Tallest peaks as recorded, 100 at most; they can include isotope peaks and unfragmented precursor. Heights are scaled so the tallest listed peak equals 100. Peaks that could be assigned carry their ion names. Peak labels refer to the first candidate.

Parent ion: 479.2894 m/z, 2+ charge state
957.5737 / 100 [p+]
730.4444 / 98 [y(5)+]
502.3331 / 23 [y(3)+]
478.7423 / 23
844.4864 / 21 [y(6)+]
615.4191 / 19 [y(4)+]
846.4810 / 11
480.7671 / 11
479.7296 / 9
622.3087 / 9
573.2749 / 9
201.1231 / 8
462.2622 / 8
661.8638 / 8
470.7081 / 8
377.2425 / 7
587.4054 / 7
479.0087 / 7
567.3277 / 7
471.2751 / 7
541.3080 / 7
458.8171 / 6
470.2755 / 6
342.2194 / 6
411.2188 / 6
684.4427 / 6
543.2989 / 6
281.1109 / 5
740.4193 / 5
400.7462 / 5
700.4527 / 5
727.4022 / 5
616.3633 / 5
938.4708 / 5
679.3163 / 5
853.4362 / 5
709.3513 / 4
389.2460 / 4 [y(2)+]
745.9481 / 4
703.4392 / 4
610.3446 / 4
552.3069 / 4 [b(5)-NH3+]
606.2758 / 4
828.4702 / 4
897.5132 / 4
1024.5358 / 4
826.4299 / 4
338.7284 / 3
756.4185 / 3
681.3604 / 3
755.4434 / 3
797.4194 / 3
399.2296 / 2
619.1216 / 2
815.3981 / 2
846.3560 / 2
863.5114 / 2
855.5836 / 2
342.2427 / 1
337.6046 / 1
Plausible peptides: {"LNDLIK(hib)R": "moderate", "LNDLLK(hib)R": "very low", "INDLLK(hib)R": "very low"}
Measured neutral mass: 956.564 Da

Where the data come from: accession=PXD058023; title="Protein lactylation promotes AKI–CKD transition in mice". The sample derives from Mus musculus. Conditions of this sample: material: kidney. The sample was digested using trypsin. Measurements were performed with timsTOF Pro as the instrument. Peaks come from MaxQuant's processed lists, in which most multiply charged fragments are given as 1+.